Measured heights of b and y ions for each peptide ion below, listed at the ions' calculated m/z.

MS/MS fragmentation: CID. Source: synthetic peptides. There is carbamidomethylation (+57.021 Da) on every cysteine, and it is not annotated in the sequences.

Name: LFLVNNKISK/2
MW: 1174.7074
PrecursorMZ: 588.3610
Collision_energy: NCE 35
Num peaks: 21
234.14 180 y2
261.16 589 b2
295.19 20 y5(2+)
347.23 170 y3
374.24 410 b3
401.74 50 y7(2+)
415.25 20 b7(2+)
458.28 549 y8(2+)
471.79 90 b8(2+)
473.31 170 b4
475.32 80 y4
515.31 120 b9(2+)
531.82 959 y9(2+)
701.40 90 b6
703.41 899 y6
802.48 769 y7
829.49 80 b7
915.56 999 y8
942.58 180 b8
1029.61 190 b9
1062.63 40 y9

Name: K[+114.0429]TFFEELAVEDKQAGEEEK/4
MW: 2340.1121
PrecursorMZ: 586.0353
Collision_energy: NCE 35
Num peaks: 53
246.13 10 b3(2+)
276.16 30 y2
296.13 20 y5(2+)
319.67 10 b4(2+)
331.65 30 y6(2+)
344.19 40 b2
345.16 10 y9(3+)
384.19 50 b5(2+)
388.18 20 y10(3+)
395.68 40 y7(2+)
405.20 30 y3
421.20 160 y11(3+)
444.88 130 y12(3+)
448.71 160 b6(2+)
459.73 90 y8(2+)
482.58 350 y13(3+)
491.26 220 b3
505.25 679 b7(2+)
517.24 180 y9(2+)
517.93 250 b12(3+)
525.59 70 y14(3+)
534.24 70 y4
540.77 549 b8(2+)
560.61 370 b13(3+)
568.60 280 y15(3+)
590.31 10 b9(2+)
591.26 120 y5
603.30 50 b15(3+)
617.63 30 y16(3+)
631.30 929 y11(2+)
638.33 70 b4
646.31 40 b16(3+)
654.83 100 b10(2+)
662.30 160 y6
666.82 999 y12(2+)
689.33 50 b17(3+)
700.33 80 y18(3+)
712.34 90 b11(2+)
723.36 300 y13(2+)
732.34 30 b18(3+)
767.37 100 b5
776.39 210 b12(2+)
787.88 140 y14(2+)
790.36 20 y7
840.42 160 b13(2+)
852.40 40 y15(2+)
875.94 30 b14(2+)
896.41 210 b6
904.45 10 b15(2+)
925.94 20 y16(2+)
968.97 20 b16(2+)
1009.50 60 b7
1080.54 40 b8

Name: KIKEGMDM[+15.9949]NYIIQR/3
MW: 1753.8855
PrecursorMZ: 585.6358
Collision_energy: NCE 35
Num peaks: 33
175.12 50 y1
208.63 10 y3(2+)
242.19 60 b2
250.17 10 b4(2+)
303.18 90 y2
344.20 10 b6(2+)
346.71 20 y5(2+)
370.28 50 b3
401.71 100 b7(2+)
416.26 450 y3
475.23 40 b8(2+)
477.25 140 y7(2+)
499.32 150 b4
529.35 649 y4
532.25 130 b9(2+)
534.76 110 y8(2+)
556.35 100 b5
600.28 160 y9(2+)
613.78 200 b10(2+)
628.79 40 y10(2+)
670.32 120 b11(2+)
687.39 60 b6
692.41 290 y5
693.31 150 y11(2+)
726.86 70 b12(2+)
757.36 360 y12(2+)
790.89 120 b13(2+)
802.41 90 b7
806.45 190 y6
813.90 999 y13(2+)
949.45 20 b8
953.49 60 y7
1068.51 10 y8

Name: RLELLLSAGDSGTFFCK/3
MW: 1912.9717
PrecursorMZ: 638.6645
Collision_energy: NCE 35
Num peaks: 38
227.61 20 y3(2+)
307.14 220 y2
313.21 10 b5(2+)
369.75 90 b6(2+)
399.24 30 b3
413.26 160 b7(2+)
423.69 30 y7(2+)
448.78 110 b8(2+)
454.21 380 y3
477.29 300 b9(2+)
481.21 40 y8(2+)
509.72 80 y9(2+)
512.32 60 b4
534.81 240 b10(2+)
545.24 120 y10(2+)
578.32 829 b11(2+)
588.75 190 y11(2+)
601.28 320 y4
606.83 120 b12(2+)
625.40 310 b5
657.36 270 b13(2+)
701.84 80 y13(2+)
702.33 230 y5
730.89 370 b14(2+)
738.49 410 b6
758.38 20 y14(2+)
759.35 420 y6
804.43 460 b15(2+)
825.52 200 b7
846.38 170 y7
884.44 999 b16(2+)
896.56 130 b8
953.58 60 b9
961.41 140 y8
1018.43 370 y9
1068.60 60 b10
1089.47 40 y10
1176.50 40 y11

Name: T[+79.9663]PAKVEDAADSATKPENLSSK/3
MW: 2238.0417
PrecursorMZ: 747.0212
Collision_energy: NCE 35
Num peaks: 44
234.14 22 y2
321.18 22 y3
350.11 11 b3
387.70 22 y7(2+)
434.26 11 y4
446.69 11 b8(2+)
451.75 22 y8(2+)
478.21 22 b4
482.21 11 b9(2+)
502.27 33 y9(2+)
537.79 11 y10(2+)
548.30 44 y5
577.27 33 b5
581.31 433 y11(2+)
583.24 22 b11(2+)
618.76 22 b12(2+)
638.82 122 y12(2+)
669.28 33 b13(2+)
674.34 55 y13(2+)
677.35 44 y6
706.32 33 b6
709.86 255 y14(2+)
733.33 55 b14(2+)
767.37 67 y15(2+)
774.40 300 y7
821.34 22 b7
831.89 78 y16(2+)
846.38 22 b16(2+)
881.43 266 y17(2+)
892.38 11 b8
902.49 55 y8
903.40 55 b17(2+)
945.48 999 y18(2+)
959.94 22 b18(2+)
963.42 44 b9
980.99 67 y19(2+)
1003.54 67 y9
1029.52 67 y20(2+)
1046.98 33 b20(2+)
1074.58 22 y10
1078.45 22 b10
1161.61 11 y11
1165.48 11 b11
1276.64 11 y12

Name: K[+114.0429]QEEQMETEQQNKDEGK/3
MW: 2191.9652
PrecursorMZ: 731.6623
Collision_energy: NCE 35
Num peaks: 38
315.15 290 b4(2+)
333.18 280 y3
371.20 200 b2
409.70 10 y7(2+)
444.70 10 b6(2+)
448.20 130 y4
473.73 90 y8(2+)
500.25 180 b3
538.25 40 y9(2+)
559.74 40 b8(2+)
576.30 90 y5
588.78 240 y10(2+)
624.26 20 b9(2+)
629.29 120 b4
653.30 130 y11(2+)
688.29 340 b10(2+)
690.34 180 y6
718.82 130 y12(2+)
757.35 140 b5
782.85 140 y13(2+)
818.40 120 y7
847.37 270 y14(2+)
873.39 20 b13(2+)
888.39 100 b6
911.89 999 y15(2+)
930.91 430 b14(2+)
946.46 110 y8
975.92 310 y16(2+)
995.43 280 b15(2+)
1017.43 170 b7
1023.94 70 b16(2+)
1075.50 80 y9
1118.48 50 b8
1176.55 120 y10
1247.52 80 b9
1305.59 30 y11
1375.58 30 b10
1503.64 10 b11

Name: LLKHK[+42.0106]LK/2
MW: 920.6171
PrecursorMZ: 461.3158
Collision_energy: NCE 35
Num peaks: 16
147.11 50 y1
227.18 80 b2
260.20 40 y2
284.18 80 y4(2+)
331.72 10 b5(2+)
348.23 539 y5(2+)
355.27 90 b3
388.26 60 b6(2+)
404.77 300 y6(2+)
430.30 200 y3
492.33 20 b4
567.36 999 y4
662.43 70 b5
695.46 529 y5
775.52 280 b6
808.54 40 y6

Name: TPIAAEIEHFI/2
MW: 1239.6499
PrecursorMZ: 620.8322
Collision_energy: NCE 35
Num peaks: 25
199.11 34 b2
279.17 169 y2
312.19 102 b3
329.68 17 y5(2+)
383.23 203 b4
394.20 508 y6(2+)
416.23 135 y3
429.72 135 y7(2+)
454.27 102 b5
465.24 85 y8(2+)
481.75 271 b9(2+)
521.78 169 y9(2+)
545.27 203 y4
555.28 999 b10(2+)
570.31 220 y10(2+)
583.31 254 b6
658.36 169 y5
696.39 102 b7
787.40 169 y6
825.44 119 b8
858.44 339 y7
929.47 254 y8
962.49 68 b9
1042.56 34 y9
1109.56 51 b10

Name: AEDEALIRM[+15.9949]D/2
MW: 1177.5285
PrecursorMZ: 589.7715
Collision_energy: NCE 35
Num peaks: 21
201.09 60 b2
281.08 140 y2
316.11 150 b3
332.18 20 y5(2+)
367.70 20 y6(2+)
432.22 40 y7(2+)
437.18 999 y3
445.16 80 b4
449.74 50 b8(2+)
489.73 70 y8(2+)
516.19 150 b5
523.25 360 b9(2+)
550.27 470 y4
554.25 150 y9(2+)
629.28 290 b6
663.35 330 y5
734.39 190 y6
742.36 529 b7
863.43 100 y7
898.46 340 b8
978.46 180 y8

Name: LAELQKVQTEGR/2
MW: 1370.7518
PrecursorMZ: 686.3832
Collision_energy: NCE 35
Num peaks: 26
232.14 166 y2
314.17 255 b3
342.21 67 b6(2+)
361.18 44 y3
409.23 33 y7(2+)
427.26 178 b4
462.23 200 y4
473.26 78 y8(2+)
506.30 22 b9(2+)
529.80 255 y9(2+)
555.31 999 b5
570.82 133 b10(2+)
590.29 666 y5
594.32 433 y10(2+)
599.33 67 b11(2+)
629.84 244 y11(2+)
689.36 44 y6
782.48 289 b7
817.45 721 y7
910.54 178 b8
945.51 555 y8
1011.58 55 b9
1058.60 166 y9
1140.63 122 b10
1187.64 55 y10
1197.65 22 b11

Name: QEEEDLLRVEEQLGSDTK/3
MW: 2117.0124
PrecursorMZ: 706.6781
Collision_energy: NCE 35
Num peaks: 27
248.16 387 y2
258.11 64 b2
363.19 64 y3
387.15 64 b3
450.22 97 y4
507.24 999 y5
553.27 32 y10(2+)
620.33 483 y6
621.30 161 b10(2+)
631.22 580 b5
685.83 129 b11(2+)
687.86 516 y12(2+)
744.30 741 b6
748.38 226 y7
749.85 97 b12(2+)
801.92 419 y14(2+)
806.40 32 b13(2+)
857.39 64 b7
866.44 516 y15(2+)
877.43 290 y8
878.42 161 b15(2+)
930.96 644 y16(2+)
935.94 97 b16(2+)
986.46 97 b17(2+)
995.48 97 y17(2+)
1006.47 129 y9
1105.54 97 y10

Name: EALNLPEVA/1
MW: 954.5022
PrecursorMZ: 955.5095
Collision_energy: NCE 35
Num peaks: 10
314.17 20 b3
415.22 599 y4
428.21 70 b4
528.30 110 y5
541.30 350 b5
638.35 10 b6
642.35 90 y6
755.43 70 y7
767.39 100 b7
866.46 999 b8